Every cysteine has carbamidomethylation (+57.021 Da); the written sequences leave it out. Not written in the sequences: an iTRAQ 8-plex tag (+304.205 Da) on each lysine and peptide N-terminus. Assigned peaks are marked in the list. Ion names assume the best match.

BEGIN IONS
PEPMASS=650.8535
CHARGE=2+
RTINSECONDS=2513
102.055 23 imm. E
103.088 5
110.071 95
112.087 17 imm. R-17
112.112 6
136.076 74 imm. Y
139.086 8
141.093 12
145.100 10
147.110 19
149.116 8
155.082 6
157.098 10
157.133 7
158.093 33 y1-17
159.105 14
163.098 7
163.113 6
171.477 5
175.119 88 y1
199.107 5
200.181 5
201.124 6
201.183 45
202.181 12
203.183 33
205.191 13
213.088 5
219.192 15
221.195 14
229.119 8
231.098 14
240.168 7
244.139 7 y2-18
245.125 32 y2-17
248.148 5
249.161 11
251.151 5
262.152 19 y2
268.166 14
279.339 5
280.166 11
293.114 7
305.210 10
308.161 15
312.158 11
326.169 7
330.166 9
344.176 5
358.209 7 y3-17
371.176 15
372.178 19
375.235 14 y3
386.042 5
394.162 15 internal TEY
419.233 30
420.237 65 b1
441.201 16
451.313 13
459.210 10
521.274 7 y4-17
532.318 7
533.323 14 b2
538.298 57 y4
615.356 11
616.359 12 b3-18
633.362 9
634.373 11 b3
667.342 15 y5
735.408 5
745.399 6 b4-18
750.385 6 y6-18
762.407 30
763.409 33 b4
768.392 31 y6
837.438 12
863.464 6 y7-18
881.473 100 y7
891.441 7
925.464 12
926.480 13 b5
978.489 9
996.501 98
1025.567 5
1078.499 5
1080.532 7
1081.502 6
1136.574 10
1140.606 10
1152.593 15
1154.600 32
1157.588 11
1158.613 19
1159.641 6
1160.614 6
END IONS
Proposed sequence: DLTEYLSR
Confidence: 99%
Next best: none close
Formula: C50[13C]7H93N14[15N]O19; Stretches of unproven order: none

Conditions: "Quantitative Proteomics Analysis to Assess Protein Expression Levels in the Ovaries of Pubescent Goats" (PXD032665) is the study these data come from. Sample from Capra hircus. Cleaved with trypsin. The data come from Q Exactive HF.